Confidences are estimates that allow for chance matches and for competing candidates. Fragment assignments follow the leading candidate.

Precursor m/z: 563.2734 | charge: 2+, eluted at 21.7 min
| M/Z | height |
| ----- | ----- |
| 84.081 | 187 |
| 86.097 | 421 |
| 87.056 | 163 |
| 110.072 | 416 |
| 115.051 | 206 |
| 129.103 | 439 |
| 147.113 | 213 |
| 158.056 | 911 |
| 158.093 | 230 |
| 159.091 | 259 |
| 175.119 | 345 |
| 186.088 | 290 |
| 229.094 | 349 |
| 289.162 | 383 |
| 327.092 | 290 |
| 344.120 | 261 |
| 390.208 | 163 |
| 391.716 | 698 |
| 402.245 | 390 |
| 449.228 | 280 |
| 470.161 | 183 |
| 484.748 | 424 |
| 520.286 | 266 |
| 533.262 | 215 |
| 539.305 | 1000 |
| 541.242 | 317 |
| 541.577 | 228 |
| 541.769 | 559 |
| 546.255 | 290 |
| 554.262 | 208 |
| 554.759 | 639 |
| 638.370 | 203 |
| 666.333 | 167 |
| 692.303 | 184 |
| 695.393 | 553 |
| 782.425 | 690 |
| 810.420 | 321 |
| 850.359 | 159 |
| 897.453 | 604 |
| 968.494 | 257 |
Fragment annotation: 539.305 y4, 158.056 b1, 391.716 y7²⁺, 782.425 y7, 554.759 precursor-NH3²⁺, 897.453 y8, 695.393 y6, 484.748 y9²⁺, 86.097 imm. L/I, 110.072 imm. H, 402.245 y3, 289.162 y2, 229.094 b2, 175.119 y1, 327.092 b3-NH3, 449.228 y8²⁺, 344.120 b3, 968.494 y9, 158.093 y1-NH3, 554.262 precursor-H2O²⁺, 638.370 y5, 470.161 b5-H2O, 87.056 imm. N
Possible peptides:
#1 [Carbamyl]-NADSGVHLNR 99%
Modified residues: carbamylation on the N-terminus | Molecular formula: C44H72N18O17 | Backbone bonds with an ion: 9 of 9 | Taxon: Homo sapiens | Neutral mass: 1124.532 Da | Residues whose order the peaks leave open: none

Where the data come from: Biological source: Homo sapiens. The sample: strain: U2OS; treatment: untreated; time: 0 h; extract: His10-SUMO-2 conjugate purification (denaturing). Proteolytic enzyme: trypsin. Fragmentation type: HCD.